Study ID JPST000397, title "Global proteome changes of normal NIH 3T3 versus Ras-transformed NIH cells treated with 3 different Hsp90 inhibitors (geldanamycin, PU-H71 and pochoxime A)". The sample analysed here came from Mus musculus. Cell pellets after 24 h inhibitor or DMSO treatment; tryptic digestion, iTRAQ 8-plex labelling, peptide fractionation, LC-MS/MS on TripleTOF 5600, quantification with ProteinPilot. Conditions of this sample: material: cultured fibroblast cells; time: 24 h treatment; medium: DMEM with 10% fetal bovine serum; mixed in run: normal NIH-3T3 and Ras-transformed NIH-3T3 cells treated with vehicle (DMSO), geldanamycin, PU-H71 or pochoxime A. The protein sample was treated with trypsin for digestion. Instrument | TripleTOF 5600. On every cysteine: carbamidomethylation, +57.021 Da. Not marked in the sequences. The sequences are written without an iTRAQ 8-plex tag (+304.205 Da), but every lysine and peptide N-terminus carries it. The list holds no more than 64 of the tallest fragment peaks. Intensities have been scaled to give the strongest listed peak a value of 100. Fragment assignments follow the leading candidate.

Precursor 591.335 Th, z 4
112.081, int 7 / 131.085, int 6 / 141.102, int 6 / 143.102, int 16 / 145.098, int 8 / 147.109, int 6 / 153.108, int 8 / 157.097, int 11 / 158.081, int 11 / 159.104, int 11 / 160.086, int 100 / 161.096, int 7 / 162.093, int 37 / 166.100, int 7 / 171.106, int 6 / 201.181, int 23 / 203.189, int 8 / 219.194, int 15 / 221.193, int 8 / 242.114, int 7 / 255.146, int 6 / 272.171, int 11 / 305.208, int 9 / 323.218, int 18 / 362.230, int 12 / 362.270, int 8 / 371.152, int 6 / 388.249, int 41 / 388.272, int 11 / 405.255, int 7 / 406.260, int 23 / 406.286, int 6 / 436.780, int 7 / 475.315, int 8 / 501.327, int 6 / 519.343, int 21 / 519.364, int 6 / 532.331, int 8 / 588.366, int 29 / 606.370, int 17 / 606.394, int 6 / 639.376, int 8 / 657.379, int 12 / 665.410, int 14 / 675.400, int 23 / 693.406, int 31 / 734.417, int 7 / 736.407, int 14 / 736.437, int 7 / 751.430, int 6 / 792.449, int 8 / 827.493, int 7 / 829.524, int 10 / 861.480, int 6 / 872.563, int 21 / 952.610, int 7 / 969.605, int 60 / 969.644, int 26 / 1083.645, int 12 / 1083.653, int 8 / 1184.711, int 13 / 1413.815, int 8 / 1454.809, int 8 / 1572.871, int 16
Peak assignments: 272.171 [y2], 872.563 [y5], 436.780 [y5^2], 969.605 [y6], 1083.653 [y7], 1184.711 [y8], 657.379 [y9^2], 736.407 [y11^2], 1572.871 [y12], 406.260 [b1], 519.343 [b2], 606.370 [b3], 693.406 [b4], 255.146 [y2-NH3], 1454.809 [y11-NH3], 501.327 [b2-H2O], 588.366 [b3-H2O], 675.400 [b4-H2O], 665.410 [a4]
Proposed peptides:
1) TLSSPTGTETNPPKAPR: 99%
Modifications: only the fixed ones
Share of listed intensity explained: 38%
Bond coverage: 12 of 16
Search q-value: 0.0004
From protein: Cordon-bleu protein-like 1 (Cobll1, Q3UMF0)
Taxon: Mus musculus
Observed mass: 2361.311 Da
Order not shown by the fragments: G7-T8, P13-A15, P16-R17